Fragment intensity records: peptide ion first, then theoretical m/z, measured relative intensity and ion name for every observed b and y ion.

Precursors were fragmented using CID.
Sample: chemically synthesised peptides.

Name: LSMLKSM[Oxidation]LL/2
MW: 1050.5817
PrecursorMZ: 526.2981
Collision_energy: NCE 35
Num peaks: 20
201.123 27 b_2
245.186 27 y_2
287.175 2 b_5^2
332.164 18 b_3
360.720 3 y_6^2
392.221 3 y_3
404.209 22 b_7^2
426.240 52 y_7^2
445.248 34 b_4
460.751 78 b_8^2
469.756 24 y_8^2
479.253 17 y_4
573.343 11 b_5
607.348 73 y_5
660.375 3 b_6
720.432 76 y_6
807.410 47 b_7
851.473 100 y_7
920.494 43 b_8
938.505 27 y_8

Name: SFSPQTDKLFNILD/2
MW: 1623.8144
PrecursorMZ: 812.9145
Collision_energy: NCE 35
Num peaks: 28
247.129 4 y_2
322.140 3 b_3
360.213 3 y_3
474.256 5 y_4
489.269 1 y_8^2
547.251 3 b_5
576.290 2 b_10^2
603.822 2 y_10^2
621.324 10 y_5
633.312 15 b_11^2
648.299 5 b_6
652.348 33 y_11^2
689.854 100 b_12^2
695.864 40 y_12^2
734.408 5 y_6
746.396 92 b_13^2
763.326 9 b_7
769.398 3 y_13^2
862.503 5 y_7
891.421 7 b_8
977.530 4 y_8
1004.505 15 b_9
1078.578 6 y_9
1151.573 22 b_10
1265.616 14 b_11
1303.689 7 y_11
1378.700 15 b_12
1390.721 2 y_12

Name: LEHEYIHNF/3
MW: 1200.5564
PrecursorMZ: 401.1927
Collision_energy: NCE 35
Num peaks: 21
166.086 22 y_1
190.600 2 b_3^2
243.134 4 b_2
255.121 3 b_4^2
265.640 2 y_4^2
280.129 12 y_2
336.653 11 b_5^2
347.171 6 y_5^2
380.193 48 b_3
393.195 6 b_6^2
417.188 8 y_3
461.725 32 b_7^2
480.222 15 y_7^2
509.235 8 b_4
518.746 100 b_8^2
530.272 11 y_4
544.743 56 y_8^2
672.299 4 b_5
693.336 6 y_5
785.383 3 b_6
822.378 2 y_6

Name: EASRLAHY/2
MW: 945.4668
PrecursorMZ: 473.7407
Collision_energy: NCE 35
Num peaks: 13
182.081 7 y_1
279.156 4 b_5^2
319.140 20 y_2
373.701 2 y_6^2
383.204 100 b_7^2
390.177 4 y_3
409.219 11 y_7^2
444.220 2 b_4
557.304 4 b_5
628.341 29 b_6
746.394 7 y_6
765.400 11 b_7
817.432 4 y_7

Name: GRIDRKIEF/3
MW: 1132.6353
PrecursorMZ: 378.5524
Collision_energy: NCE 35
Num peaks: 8
166.086 18 y_1
299.675 3 b_5^2
346.708 16 y_5^2
363.722 39 b_6^2
420.264 9 b_7^2
442.241 12 b_4
460.764 2 y_7^2
484.785 100 b_8^2